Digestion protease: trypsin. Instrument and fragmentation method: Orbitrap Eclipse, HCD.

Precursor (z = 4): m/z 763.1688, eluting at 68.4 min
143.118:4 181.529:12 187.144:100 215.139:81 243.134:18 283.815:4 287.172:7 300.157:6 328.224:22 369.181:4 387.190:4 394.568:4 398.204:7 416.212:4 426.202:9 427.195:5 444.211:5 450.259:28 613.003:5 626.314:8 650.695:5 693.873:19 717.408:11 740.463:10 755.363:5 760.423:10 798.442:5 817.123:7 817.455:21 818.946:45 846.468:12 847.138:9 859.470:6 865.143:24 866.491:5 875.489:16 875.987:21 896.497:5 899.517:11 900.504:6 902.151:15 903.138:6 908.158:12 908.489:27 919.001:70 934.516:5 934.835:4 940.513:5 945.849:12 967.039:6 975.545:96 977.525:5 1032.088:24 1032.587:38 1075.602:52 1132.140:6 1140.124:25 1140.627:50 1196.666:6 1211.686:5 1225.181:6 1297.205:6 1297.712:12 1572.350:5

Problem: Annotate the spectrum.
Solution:
- 899.517: y8
- 450.259: y8 2+
- 693.873: y13 2+
- 818.946: y15 2+
- 875.489: y16 2+
- 919.001: y17 2+
- 613.003: y17 3+
- 975.545: y18 2+
- 650.695: y18 3+
- 1032.088: y19 2+
- 1075.602: y20 2+
- 717.408: y20 3+
- 1140.124: y21 2+
- 760.423: y21 3+
- 1196.666: y22 2+
- 1225.181: y23 2+
- 817.123: y23 3+
- 1297.205: y25 2+
- 865.143: y25 3+
- 908.158: y26 3+
- 945.849: y27 3+
- 215.139: b2
- 328.224: b3
- 875.987: b17 2+
- 866.491: y16-H2O 2+
- 967.039: b19-H2O 2+
- 187.144: a2
- 243.134: int LE
- 300.157: int LEG
- 387.190: int LEGS
- 908.489: y26 3+ 13C
- 1032.587: y19 2+ 13C
- 1140.627: y21 2+ 13C
- 1297.712: y25 2+ 13C

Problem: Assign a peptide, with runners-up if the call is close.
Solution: TLLEGSGLESIISIIHSSLAEPRVSVREG, probability 99%

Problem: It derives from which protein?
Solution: Fatty acid synthase (FASN, P49327), residues 2483 to 2511.

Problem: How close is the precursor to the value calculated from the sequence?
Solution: The calculated m/z comes out at 763.1687, for an error of +0.2 ppm.

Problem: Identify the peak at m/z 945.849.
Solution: m/z 945.849 is y27 3+: the last 27 residues (LEGSGLESIISIIHSSLAEPRVSVREG), charge 3+.